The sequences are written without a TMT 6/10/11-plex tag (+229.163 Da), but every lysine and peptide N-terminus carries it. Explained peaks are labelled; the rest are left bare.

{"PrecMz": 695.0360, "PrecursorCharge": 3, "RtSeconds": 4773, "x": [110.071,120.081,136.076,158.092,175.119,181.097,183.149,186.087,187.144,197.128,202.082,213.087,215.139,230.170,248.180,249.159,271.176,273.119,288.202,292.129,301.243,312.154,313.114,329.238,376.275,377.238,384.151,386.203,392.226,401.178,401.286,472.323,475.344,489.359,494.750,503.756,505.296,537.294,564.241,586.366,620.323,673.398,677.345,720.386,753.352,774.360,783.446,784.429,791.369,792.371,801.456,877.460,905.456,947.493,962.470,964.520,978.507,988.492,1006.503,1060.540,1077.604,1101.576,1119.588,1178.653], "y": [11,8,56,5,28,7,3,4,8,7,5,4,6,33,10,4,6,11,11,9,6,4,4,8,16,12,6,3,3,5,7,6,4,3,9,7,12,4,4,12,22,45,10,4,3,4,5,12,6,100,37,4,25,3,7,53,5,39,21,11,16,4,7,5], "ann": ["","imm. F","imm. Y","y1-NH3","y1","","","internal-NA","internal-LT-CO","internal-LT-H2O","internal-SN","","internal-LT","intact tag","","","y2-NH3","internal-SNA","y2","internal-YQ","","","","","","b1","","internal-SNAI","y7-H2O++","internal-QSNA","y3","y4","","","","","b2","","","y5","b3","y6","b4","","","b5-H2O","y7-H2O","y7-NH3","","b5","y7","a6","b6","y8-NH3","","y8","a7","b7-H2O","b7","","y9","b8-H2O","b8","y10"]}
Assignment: FQDGDLTLYQSNAILR, 99%
Modified residues: only the fixed ones
Formula: C90[13C]4H148N23[15N]O29
Precursor error: -4.2 ppm
Matched intensity: 82%
Bonds covered: 15 of 15
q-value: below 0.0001
Taxon: Equus caballus

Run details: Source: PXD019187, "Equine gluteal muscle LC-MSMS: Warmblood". The sample was taken from Equus caballus. Digestion: trypsin. The instrument in this experiment was Q Exactive HF.